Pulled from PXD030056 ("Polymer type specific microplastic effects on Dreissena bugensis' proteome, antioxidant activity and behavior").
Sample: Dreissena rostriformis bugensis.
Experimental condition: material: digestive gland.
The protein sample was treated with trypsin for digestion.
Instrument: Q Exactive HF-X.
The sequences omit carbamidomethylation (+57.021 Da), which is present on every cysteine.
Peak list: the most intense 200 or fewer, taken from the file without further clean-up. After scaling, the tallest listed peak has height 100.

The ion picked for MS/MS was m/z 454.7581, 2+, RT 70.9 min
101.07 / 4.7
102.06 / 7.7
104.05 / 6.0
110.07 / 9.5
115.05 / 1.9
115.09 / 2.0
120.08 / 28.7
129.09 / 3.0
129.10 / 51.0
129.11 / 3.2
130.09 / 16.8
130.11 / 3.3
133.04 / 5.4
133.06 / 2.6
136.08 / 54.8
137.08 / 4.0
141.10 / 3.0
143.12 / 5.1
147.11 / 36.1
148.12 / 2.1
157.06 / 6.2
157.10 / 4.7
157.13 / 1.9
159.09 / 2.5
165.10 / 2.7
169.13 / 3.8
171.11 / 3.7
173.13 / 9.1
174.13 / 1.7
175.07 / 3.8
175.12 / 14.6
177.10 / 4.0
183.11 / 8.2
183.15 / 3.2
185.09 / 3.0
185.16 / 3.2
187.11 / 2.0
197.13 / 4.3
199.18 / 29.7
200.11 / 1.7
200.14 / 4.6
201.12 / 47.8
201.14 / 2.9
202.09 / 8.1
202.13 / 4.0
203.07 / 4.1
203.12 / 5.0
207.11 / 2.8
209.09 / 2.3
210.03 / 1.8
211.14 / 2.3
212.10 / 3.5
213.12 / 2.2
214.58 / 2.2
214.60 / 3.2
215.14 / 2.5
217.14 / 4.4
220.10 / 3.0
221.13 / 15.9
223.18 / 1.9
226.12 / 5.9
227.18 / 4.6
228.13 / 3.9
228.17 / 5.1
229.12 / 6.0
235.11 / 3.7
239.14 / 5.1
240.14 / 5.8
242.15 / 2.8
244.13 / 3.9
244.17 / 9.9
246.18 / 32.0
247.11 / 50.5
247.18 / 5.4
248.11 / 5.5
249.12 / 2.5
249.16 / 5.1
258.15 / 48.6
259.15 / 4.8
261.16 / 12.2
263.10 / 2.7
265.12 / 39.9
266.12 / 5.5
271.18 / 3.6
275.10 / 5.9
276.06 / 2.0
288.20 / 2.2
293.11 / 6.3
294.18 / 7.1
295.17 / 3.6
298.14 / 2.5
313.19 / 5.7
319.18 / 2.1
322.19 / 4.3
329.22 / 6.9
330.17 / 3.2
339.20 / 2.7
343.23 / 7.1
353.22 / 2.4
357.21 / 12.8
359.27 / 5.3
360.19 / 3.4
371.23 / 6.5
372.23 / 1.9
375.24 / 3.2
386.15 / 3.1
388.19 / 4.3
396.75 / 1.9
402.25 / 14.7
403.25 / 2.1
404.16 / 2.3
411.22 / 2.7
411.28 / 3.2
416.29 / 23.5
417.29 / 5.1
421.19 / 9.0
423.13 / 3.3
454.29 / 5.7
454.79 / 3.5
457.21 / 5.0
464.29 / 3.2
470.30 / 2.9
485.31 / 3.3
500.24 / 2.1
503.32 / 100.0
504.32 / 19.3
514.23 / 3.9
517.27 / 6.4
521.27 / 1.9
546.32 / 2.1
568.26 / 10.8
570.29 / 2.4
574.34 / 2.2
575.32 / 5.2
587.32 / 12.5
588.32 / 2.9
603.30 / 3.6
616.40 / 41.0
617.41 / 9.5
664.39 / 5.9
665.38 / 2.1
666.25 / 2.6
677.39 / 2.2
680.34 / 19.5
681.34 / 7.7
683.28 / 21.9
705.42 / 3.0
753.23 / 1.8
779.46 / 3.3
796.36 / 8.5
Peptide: EYISGLVK (99%)
Modified residues: none
Formula: C42H69N9O13
Calculated monoisotopic mass: 907.5015 Da
Matched intensity: 45%
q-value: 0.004
Measured neutral mass: 907.502 Da
Peptide ends: one end was not made by the enzyme
Order not shown by the fragments: none
Assigned peaks: 102.06 (a1); 129.10 (y1-H2O); 130.09 (y1-NH3); 130.11 (y1-H2O isotope); 136.08 (imm Y); 137.08 (imm Y isotope); 147.11 (y1); 148.12 (y1 isotope); 228.17 (y2-H2O); 240.14 (ISG-H2O internal); 246.18 (y2); 247.18 (y2 isotope); 258.15 (ISG internal); 259.15 (ISG internal isotope); 265.12 (a2); 266.12 (a2 isotope); 275.10 (b2-H2O); 293.11 (b2); 357.21 (SGLV internal); 359.27 (y3); 371.23 (ISGL internal); 372.23 (ISGL internal isotope); 388.19 (b3-H2O); 416.29 (y4); 417.29 (y4 isotope); 485.31 (y5-H2O); 503.32 (y5); 504.32 (y5 isotope); 616.40 (y6); 617.41 (y6 isotope); 779.46 (y7)